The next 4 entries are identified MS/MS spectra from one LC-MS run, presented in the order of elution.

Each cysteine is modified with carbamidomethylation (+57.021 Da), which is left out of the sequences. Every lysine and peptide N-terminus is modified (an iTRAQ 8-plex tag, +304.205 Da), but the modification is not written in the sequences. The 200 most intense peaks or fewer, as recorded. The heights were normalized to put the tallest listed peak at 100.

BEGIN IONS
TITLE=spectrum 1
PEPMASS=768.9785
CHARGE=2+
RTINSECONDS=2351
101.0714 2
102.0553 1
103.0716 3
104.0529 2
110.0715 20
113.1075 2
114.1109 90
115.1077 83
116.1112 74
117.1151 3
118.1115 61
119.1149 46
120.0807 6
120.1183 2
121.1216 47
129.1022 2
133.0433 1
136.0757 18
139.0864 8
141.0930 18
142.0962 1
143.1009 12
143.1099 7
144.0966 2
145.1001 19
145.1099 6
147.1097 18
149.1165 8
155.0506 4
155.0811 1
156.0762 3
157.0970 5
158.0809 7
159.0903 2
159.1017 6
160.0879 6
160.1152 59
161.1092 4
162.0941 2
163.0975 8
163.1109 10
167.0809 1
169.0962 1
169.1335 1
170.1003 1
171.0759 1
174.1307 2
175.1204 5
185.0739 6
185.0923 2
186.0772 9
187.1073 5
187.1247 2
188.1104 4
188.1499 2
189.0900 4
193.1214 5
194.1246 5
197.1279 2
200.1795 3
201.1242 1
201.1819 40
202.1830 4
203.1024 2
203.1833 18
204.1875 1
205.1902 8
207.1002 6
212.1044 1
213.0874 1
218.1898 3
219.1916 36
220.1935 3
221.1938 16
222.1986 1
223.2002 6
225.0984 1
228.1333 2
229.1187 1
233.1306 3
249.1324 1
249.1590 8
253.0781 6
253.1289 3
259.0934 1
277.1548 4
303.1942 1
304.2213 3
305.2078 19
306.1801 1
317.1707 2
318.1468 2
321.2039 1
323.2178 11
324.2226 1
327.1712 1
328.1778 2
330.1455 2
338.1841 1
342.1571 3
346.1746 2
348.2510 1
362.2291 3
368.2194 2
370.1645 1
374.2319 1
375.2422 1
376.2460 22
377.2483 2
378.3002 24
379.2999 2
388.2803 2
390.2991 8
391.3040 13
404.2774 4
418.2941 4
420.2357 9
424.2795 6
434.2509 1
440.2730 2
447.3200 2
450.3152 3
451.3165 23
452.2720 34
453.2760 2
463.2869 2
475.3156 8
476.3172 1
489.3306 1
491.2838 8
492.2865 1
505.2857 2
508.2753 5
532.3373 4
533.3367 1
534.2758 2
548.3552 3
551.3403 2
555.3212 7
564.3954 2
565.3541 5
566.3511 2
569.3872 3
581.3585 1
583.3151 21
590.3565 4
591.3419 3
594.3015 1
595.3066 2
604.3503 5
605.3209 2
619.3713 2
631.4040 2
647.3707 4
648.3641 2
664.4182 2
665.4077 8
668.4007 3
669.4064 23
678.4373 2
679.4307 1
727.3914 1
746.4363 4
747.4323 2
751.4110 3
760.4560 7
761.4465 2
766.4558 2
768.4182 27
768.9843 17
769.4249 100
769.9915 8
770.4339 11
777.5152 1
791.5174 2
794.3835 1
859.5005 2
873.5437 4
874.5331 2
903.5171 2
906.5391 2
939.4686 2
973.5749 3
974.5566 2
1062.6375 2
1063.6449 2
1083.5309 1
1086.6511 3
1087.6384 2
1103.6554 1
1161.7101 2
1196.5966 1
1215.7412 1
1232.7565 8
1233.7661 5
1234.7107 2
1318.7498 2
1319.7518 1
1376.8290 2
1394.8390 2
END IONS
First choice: AVGVDLNLK
Confidence: high
Runners-up: n/a
Fragment matches: [(113.1075, "reporter ion"), (114.1109, "reporter ion"), (115.1077, "reporter ion"), (116.1112, "reporter ion"), (117.1151, "reporter ion"), (118.1115, "reporter ion"), (119.1149, "reporter ion"), (120.1183, "reporter ion"), (121.1216, "reporter ion"), (348.2510, "a1+"), (376.2460, "b1+"), (377.2483, "b1+ M+1"), (447.3200, "a2+"), (451.3165, "y1+"), (475.3156, "b2+"), (476.3172, "b2+ M+1"), (532.3373, "b3+"), (533.3367, "b3+ M+1"), (564.3954, "y2+"), (581.3585, "y8++"), (631.4040, "b4+"), (678.4373, "y3+"), (746.4363, "b5+"), (760.4560, "parent-NH3++"), (768.9843, "parent++"), (791.5174, "y4+"), (859.5005, "b6+"), (906.5391, "y5+"), (973.5749, "b7+"), (1062.6375, "y7+"), (1063.6449, "y7+ M+1"), (1086.6511, "b8+"), (1161.7101, "y8+")]

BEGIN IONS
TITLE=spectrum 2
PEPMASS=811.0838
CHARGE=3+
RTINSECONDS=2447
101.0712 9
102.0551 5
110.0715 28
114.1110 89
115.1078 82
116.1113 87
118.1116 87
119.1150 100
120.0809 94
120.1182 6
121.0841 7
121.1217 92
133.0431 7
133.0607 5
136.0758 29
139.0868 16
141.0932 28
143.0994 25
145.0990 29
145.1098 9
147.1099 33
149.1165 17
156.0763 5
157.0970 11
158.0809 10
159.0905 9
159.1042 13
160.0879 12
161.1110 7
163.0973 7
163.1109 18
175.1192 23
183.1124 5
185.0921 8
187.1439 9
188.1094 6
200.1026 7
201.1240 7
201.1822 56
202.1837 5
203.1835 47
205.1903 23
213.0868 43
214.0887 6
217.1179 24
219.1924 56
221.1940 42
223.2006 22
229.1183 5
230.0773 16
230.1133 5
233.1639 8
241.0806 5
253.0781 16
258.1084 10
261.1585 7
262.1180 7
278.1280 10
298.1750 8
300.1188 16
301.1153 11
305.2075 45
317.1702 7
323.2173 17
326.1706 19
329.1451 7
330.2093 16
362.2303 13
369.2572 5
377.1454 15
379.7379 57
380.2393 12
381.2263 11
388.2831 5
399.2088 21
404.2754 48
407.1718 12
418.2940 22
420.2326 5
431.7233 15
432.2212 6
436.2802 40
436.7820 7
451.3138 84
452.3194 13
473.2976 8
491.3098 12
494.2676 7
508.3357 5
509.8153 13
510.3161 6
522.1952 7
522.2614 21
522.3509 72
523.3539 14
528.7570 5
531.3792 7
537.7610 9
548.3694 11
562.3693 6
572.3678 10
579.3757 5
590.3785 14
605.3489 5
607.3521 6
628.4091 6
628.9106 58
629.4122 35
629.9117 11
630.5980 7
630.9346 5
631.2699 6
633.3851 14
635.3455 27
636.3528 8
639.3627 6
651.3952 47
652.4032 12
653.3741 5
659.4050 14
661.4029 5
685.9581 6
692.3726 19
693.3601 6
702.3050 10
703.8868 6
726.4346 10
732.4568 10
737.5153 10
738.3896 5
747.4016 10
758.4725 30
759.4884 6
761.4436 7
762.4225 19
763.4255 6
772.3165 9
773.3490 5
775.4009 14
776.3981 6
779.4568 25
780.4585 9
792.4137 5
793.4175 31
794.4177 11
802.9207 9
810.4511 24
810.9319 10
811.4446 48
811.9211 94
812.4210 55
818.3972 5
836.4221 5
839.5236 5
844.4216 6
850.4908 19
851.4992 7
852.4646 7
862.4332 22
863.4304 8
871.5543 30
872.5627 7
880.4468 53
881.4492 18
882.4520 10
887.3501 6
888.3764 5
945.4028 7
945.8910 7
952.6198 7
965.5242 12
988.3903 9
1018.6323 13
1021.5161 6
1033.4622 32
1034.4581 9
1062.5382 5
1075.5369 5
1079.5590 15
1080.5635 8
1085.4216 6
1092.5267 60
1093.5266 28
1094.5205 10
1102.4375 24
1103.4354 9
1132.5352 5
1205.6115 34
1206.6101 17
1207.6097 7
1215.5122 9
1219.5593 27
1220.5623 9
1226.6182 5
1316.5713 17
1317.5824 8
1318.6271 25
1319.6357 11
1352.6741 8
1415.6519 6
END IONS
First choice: GCLGTSPDLFNDAQEAK
Confidence: very high
Runners-up: n/a
Fragment matches: [(101.0712, "Q immonium"), (102.0551, "E immonium"), (114.1110, "reporter ion"), (115.1078, "reporter ion"), (116.1113, "reporter ion"), (118.1116, "reporter ion"), (119.1150, "reporter ion"), (120.1182, "reporter ion"), (121.1217, "reporter ion"), (133.0431, "C(cam) immonium"), (300.1188, "int. SPD"), (301.1153, "int. NDA"), (326.1706, "int. PDL"), (329.1451, "int. AQE"), (362.2303, "b1+"), (377.1454, "int. FND"), (381.2263, "y4-H2O++"), (451.3138, "y1+"), (452.3194, "y1+ M+1"), (494.2676, "a2+"), (522.2614, "b2+"), (522.3509, "y2+"), (523.3539, "y2+ M+1"), (607.3521, "a3+"), (633.3851, "y3-H2O+"), (635.3455, "b3+"), (636.3528, "b3+ M+1"), (651.3952, "y3+"), (652.4032, "y3+ M+1"), (692.3726, "b4+"), (702.3050, "int. PDLFND"), (761.4436, "y4-H2O+"), (762.4225, "y4-NH3+"), (763.4255, "y4-NH3+ M+1"), (775.4009, "b5-H2O+"), (776.3981, "b5-H2O+ M+1"), (779.4568, "y4+"), (780.4585, "y4+ M+1"), (793.4175, "b5+"), (794.4177, "b5+ M+1"), (850.4908, "y5+"), (851.4992, "y5+ M+1"), (862.4332, "b6-H2O+"), (863.4304, "b6-H2O+ M+1"), (880.4468, "b6+"), (881.4492, "b6+ M+1"), (882.4520, "b6+ M+2"), (965.5242, "y6+"), (1062.5382, "y7-NH3+"), (1079.5590, "y7+"), (1080.5635, "y7+ M+1"), (1092.5267, "b8+"), (1093.5266, "b8+ M+1"), (1094.5205, "b8+ M+2"), (1205.6115, "b9+"), (1206.6101, "b9+ M+1"), (1207.6097, "b9+ M+2"), (1226.6182, "y8+"), (1352.6741, "b10+")]

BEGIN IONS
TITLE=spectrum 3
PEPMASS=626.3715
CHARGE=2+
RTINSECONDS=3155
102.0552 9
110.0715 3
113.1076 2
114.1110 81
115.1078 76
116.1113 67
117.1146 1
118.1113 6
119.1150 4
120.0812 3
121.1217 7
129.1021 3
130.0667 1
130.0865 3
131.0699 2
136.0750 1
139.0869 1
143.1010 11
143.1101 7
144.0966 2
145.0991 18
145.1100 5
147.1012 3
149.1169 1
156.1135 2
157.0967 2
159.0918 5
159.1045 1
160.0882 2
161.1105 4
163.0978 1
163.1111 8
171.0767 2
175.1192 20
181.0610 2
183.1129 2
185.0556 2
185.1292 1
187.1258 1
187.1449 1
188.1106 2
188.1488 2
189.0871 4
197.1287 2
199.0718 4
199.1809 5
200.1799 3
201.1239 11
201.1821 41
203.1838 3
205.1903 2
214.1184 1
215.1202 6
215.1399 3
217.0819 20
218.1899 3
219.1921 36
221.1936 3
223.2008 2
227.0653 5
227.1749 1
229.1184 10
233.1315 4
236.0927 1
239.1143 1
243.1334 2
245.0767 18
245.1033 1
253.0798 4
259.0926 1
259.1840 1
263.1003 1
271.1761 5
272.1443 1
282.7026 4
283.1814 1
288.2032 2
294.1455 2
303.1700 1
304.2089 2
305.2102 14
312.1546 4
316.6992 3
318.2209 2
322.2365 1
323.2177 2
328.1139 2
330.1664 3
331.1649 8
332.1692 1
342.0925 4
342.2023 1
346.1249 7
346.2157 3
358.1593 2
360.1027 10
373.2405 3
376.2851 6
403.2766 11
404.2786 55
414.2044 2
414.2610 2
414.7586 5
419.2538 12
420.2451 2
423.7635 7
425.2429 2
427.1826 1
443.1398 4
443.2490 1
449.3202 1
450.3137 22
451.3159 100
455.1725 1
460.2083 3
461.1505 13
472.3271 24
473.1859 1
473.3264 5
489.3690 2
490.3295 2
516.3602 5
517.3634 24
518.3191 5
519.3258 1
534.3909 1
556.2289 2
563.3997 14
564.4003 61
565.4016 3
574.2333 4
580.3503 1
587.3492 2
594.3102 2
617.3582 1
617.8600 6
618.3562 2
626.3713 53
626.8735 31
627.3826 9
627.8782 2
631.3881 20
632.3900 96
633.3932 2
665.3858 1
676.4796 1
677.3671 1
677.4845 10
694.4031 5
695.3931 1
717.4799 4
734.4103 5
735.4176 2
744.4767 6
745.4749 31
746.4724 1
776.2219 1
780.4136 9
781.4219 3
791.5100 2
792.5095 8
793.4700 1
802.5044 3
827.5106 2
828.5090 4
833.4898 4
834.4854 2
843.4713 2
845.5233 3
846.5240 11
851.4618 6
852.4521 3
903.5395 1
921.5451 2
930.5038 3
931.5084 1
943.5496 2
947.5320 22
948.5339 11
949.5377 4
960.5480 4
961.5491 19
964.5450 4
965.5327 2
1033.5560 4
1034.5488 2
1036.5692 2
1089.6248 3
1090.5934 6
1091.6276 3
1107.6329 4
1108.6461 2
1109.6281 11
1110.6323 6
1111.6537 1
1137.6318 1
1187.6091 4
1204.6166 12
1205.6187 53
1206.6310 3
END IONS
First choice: NVFDALLR
Confidence: high
Runners-up: n/a
Fragment matches: [(113.1076, "reporter ion"), (114.1110, "reporter ion"), (115.1078, "reporter ion"), (116.1113, "reporter ion"), (117.1146, "reporter ion"), (118.1113, "reporter ion"), (119.1150, "reporter ion"), (121.1217, "reporter ion"), (175.1192, "y1+"), (271.1761, "y2-NH3+"), (288.2032, "y2+"), (419.2538, "b1+"), (472.3271, "y4+"), (473.3264, "y4+ M+1"), (490.3295, "a2+"), (518.3191, "b2+"), (519.3258, "b2+ M+1"), (587.3492, "y5+"), (617.3582, "parent-H2O++"), (617.8600, "parent-NH3++"), (618.3562, "parent-NH3++ M+1"), (626.3713, "parent++"), (626.8735, "parent++ M+1"), (665.3858, "b3+"), (734.4103, "y6+"), (735.4176, "y6+ M+1"), (780.4136, "b4+"), (781.4219, "b4+ M+1"), (833.4898, "y7+"), (851.4618, "b5+"), (947.5320, "b6-NH3+"), (948.5339, "b6-NH3+ M+1"), (949.5377, "b6-NH3+ M+2"), (964.5450, "b6+")]

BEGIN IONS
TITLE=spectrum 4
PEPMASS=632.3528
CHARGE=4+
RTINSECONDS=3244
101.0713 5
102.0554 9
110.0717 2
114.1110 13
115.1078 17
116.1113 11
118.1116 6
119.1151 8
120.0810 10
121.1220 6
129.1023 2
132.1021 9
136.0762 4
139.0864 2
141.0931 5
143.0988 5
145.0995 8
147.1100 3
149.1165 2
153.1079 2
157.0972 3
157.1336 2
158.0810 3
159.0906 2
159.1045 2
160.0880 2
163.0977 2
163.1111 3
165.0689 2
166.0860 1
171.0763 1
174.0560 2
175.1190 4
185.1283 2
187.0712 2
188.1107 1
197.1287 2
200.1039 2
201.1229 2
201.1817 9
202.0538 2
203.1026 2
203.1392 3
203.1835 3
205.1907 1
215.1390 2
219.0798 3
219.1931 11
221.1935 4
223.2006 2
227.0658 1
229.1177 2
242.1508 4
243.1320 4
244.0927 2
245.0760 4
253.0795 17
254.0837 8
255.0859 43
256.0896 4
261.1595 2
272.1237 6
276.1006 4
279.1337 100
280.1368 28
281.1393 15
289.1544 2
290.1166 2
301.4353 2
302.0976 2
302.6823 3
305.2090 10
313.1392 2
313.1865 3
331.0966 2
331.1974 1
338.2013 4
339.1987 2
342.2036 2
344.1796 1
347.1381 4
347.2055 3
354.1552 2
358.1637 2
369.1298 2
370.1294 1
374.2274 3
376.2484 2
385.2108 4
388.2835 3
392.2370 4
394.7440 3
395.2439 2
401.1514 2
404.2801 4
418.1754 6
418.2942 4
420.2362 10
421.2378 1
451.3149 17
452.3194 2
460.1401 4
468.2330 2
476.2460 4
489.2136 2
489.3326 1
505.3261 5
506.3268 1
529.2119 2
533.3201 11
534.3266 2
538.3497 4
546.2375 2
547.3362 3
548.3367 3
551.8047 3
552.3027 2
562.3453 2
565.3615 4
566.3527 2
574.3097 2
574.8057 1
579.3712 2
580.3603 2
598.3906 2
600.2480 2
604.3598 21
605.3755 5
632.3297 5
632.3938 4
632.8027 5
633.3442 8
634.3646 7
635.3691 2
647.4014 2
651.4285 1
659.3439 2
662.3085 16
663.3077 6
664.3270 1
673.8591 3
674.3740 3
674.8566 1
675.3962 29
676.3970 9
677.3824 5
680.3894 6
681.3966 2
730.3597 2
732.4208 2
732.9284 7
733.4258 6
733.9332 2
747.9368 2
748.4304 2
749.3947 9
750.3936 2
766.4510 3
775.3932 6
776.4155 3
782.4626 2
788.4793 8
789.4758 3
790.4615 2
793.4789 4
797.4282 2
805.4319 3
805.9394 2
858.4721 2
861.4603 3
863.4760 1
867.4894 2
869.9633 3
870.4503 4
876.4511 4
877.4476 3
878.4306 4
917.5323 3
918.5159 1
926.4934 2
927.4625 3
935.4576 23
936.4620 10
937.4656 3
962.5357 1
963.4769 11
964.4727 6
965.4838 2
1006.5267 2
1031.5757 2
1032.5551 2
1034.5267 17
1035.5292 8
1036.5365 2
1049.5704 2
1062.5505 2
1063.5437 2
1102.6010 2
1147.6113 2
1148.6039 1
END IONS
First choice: DLAALEDKVSTLGEEATR
Confidence: very high
Runners-up: n/a
Fragment matches: [(102.0554, "E immonium"), (114.1110, "reporter ion"), (115.1078, "reporter ion"), (116.1113, "reporter ion"), (118.1116, "reporter ion"), (119.1151, "reporter ion"), (121.1220, "reporter ion"), (175.1190, "y1+"), (347.2055, "y3+"), (385.2108, "int. AALE"), (392.2370, "a1+"), (420.2362, "b1+"), (421.2378, "b1+ M+1"), (476.2460, "y4+"), (505.3261, "a2+"), (506.3268, "a2+ M+1"), (533.3201, "b2+"), (534.3266, "b2+ M+1"), (604.3598, "b3+"), (647.4014, "a4+"), (662.3085, "y6+"), (663.3077, "y6+ M+1"), (675.3962, "b4+"), (676.3970, "b4+ M+1"), (732.9284, "b8++"), (733.4258, "b8++ M+1"), (733.9332, "b8++ M+2"), (747.9368, "y11++"), (775.3932, "y7+"), (782.4626, "b9++"), (788.4793, "b5+"), (789.4758, "b5+ M+1"), (790.4615, "int. LEDK"), (805.4319, "y12++"), (805.9394, "y12++ M+1"), (861.4603, "y13-NH3++"), (867.4894, "b11-H2O++"), (869.9633, "y13++"), (876.4511, "y8+"), (877.4476, "y8+ M+1"), (917.5323, "b6+"), (926.4934, "y14++"), (963.4769, "y9+"), (964.4727, "y9+ M+1"), (965.4838, "y9+ M+2"), (1032.5551, "b7+"), (1062.5505, "y10+")]

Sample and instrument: Organism of origin: Penaeus vannamei. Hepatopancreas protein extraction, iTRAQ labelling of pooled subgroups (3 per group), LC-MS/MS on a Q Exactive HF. Enzymatic digestion was performed using trypsin. Instrument | Q Exactive HF.